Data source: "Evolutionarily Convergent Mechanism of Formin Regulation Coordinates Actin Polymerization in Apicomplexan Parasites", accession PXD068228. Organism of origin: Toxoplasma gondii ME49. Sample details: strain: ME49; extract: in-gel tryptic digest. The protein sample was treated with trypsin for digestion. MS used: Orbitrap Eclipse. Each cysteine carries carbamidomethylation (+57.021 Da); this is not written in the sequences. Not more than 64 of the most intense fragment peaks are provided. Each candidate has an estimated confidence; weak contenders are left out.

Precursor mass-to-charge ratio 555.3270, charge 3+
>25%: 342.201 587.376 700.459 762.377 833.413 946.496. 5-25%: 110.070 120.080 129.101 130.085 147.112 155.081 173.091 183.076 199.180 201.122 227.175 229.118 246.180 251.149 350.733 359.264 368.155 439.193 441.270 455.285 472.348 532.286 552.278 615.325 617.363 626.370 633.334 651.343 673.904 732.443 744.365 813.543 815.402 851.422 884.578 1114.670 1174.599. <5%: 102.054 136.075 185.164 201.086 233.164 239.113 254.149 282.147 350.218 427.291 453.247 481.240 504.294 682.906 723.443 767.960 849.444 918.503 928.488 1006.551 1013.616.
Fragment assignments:
147.112: y1
246.180: y2
359.264: y3
472.348: y4
587.376: y5
700.459: y6
350.733: y6++
813.543: y7
884.578: y8
1013.616: y9
1114.670: y10
626.370: y11++
682.906: y12++
732.443: y13++
767.960: y14++
201.086: b2
651.343: b6
851.422: b8
129.101: y1-H2O
130.085: y1-NH3
617.363: y11-H2O++
673.904: y12-H2O++
723.443: y13-H2O++
183.076: b2-H2O
282.147: b3-H2O
532.286: b5-H2O
633.334: b6-H2O
762.377: b7-H2O
833.413: b8-H2O
946.496: b9-H2O
1174.599: b11-H2O
102.054: a1
173.091: a2
199.180: LL-CO internal
201.122: LD-CO internal
227.175: LL internal
229.118: LD internal
239.113: HT internal
251.149: IH internal
342.201: LLD internal
350.218: VIH internal
368.155: HTE internal
439.193: HTEA internal
441.270: DLLV internal
455.285: LLDL internal
481.240: IHTE internal
110.070: immonium H
Peptide candidates: {"EAVIHTEALLDLLVK": "99%"}
Precursor mass error: +2.1 ppm
Matched intensity: 88%
Cleavages seen: 14 of 14
Protein match: Pre-mRNA processing splicing factor PRP8 (PRP8, A0A125YYU2)
Location: 1478-1492
Protein's organism: Toxoplasma gondii
Precursor neutral mass: 1662.959 Da